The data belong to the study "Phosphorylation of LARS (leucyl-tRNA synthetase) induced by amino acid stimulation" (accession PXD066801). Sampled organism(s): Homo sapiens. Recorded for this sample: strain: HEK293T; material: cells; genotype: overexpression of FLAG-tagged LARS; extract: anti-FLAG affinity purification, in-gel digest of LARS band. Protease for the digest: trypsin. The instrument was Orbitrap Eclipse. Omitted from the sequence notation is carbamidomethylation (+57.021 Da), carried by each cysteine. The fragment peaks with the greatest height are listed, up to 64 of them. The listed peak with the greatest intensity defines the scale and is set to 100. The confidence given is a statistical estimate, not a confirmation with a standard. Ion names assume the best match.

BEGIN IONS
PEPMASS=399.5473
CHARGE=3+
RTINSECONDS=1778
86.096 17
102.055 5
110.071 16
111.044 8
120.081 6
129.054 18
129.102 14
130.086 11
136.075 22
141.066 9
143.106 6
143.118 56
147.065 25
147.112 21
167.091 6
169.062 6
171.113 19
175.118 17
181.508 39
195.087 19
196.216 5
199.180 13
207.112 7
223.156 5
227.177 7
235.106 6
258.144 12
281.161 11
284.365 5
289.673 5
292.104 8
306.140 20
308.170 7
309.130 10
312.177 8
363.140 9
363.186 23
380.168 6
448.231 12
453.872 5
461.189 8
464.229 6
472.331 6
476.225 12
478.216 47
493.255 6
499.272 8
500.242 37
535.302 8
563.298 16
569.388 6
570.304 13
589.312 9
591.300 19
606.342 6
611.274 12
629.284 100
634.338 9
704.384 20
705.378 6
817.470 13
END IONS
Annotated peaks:
y1+ 147.112
y3+ 363.186
y4+ 478.216
y5+ 591.300
y6+ 704.384
y7+ 817.470
y10++ 563.298
b4+ 380.168
b5+ 493.255
b6+ 606.342
y1-H2O+ 129.102
y1-NH3+ 130.086
y2-H2O+ 258.144
y4-NH3+ 461.189
b2-NH3+ 169.062
b4-NH3+ 363.140
b5-NH3+ 476.225
b6-NH3+ 589.312
internal GHL 308.170
internal NGH 309.130
immonium L/I 86.096
immonium E 102.055
immonium H 110.071
Assignment: ANGHLLLN(deam)SEK (confidence 0.99)
Calculated monoisotopic mass: 1195.6197 Da; Precursor mass error: +0.3 ppm; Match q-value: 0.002; Source protein: Leucine--tRNA ligase, cytoplasmic (LARS1, Q9P2J5)